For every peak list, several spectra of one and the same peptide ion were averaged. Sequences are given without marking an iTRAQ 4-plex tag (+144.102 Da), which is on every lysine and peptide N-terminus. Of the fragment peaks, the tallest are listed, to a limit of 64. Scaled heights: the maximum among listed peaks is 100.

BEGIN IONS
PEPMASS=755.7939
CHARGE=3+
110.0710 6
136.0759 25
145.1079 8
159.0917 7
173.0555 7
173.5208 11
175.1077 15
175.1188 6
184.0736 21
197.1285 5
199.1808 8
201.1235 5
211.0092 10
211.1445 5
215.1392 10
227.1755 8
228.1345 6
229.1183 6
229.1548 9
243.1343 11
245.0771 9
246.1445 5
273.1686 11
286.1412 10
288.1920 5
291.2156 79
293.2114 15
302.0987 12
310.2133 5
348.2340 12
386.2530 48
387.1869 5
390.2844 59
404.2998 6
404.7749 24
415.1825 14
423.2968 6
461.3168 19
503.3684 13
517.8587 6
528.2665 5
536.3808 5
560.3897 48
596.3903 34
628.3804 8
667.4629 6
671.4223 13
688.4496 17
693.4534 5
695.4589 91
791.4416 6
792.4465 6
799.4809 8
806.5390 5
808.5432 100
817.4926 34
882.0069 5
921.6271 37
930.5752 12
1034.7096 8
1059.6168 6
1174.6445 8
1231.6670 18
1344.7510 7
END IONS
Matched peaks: 145.11 (tag ion), 173.06 (internal GD), 199.18 (internal LI-CO), 211.14 (internal IP), 215.14 (internal EI-CO), 227.18 (internal LI), 243.13 (internal EI), 245.08 (internal DE), 273.17 (b1), 286.14 (internal IGD), 291.22 (y1), 302.10 (internal GDE), 310.21 (internal PLV), 386.25 (b2), 390.28 (y2), 415.18 (internal IGDE), 423.30 (internal IPLV), 503.37 (y3), 536.38 (internal PLVLI), 560.39 (y4), 596.39 (b4), 667.46 (a5), 671.42 (y5-NH3), 688.45 (y5), 695.46 (b5), 799.48 (y6-H2O), 808.54 (b6), 817.49 (y6), 921.63 (b7), 930.58 (y7), 1034.71 (b8), 1059.62 (y8), 1174.64 (y9), 1231.67 (y10), 1344.75 (y11)
Proposed sequence: QIPLVLIIGDEIEQGIVK
Assignment confidence: high, 99%
Lower-ranked matches: none in contention
Modified residues: only the fixed ones
Monoisotopic mass: 2264.3599 Da
Cleavages seen: 16 of 17

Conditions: The sample originates from Plasmodium falciparum. The data were collected using HCD fragmentation.